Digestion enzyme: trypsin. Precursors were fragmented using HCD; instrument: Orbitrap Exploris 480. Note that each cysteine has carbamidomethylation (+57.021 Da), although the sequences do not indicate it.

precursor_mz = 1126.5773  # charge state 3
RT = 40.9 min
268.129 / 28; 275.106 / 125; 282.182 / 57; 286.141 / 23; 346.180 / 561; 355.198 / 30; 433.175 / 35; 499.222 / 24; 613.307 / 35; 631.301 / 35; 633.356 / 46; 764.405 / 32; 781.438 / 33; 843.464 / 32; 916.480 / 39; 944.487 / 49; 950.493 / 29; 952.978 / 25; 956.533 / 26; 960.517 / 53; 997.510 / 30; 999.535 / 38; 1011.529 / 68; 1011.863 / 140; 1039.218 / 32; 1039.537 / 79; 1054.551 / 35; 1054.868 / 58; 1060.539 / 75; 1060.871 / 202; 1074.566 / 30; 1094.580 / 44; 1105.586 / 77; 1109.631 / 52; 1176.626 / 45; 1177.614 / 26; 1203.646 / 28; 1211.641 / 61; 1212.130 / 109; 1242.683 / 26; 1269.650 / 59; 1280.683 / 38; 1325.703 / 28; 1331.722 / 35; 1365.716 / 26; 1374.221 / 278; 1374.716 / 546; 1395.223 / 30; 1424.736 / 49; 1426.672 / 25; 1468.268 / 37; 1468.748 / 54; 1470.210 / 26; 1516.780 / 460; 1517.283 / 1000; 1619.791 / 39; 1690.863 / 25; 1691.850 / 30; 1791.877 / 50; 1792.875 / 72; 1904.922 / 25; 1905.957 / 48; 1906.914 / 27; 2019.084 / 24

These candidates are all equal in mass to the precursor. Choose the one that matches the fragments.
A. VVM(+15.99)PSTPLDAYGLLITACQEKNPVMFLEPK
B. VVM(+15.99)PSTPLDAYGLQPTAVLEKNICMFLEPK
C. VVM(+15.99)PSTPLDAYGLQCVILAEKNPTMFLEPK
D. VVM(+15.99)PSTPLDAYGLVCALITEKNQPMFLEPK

A, peptide VVM(+15.99)PSTPLDAYGLLITACQEKNPVMFLEPK. The counts of b and y ions that match are 17 for A, 11 for B, 11 for C and 12 for D.

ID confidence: 0.99
Matched peaks: 633.356 y5, 764.405 y6, 960.517 y8, 1074.566 y9, 1331.722 y11, 1619.791 y13, 1791.877 y15, 952.978 y16 2+, 1094.580 y19 2+, 1211.641 y21 2+, 1325.703 y23 2+, 1374.221 y24 2+, 1424.736 y25 2+, 1468.268 y26 2+, 1516.780 y27 2+, 1011.529 y27 3+, 1060.539 y28 3+, 346.180 b3, 631.301 b6, 355.198 y3-H2O, 944.487 y16-NH3 2+, 1365.716 y24-NH3 2+, 282.182 b3-CH4SO, 613.307 b6-H2O, 268.129 internal PST-H2O, 286.141 internal PST, 433.175 internal M(+15.99)PST, 1011.863 y27 3+ M+1, 1060.871 y28 3+ M+1, 1374.716 y24 2+ M+1, 1517.283 y27 2+ M+1, 1792.875 y15 M+1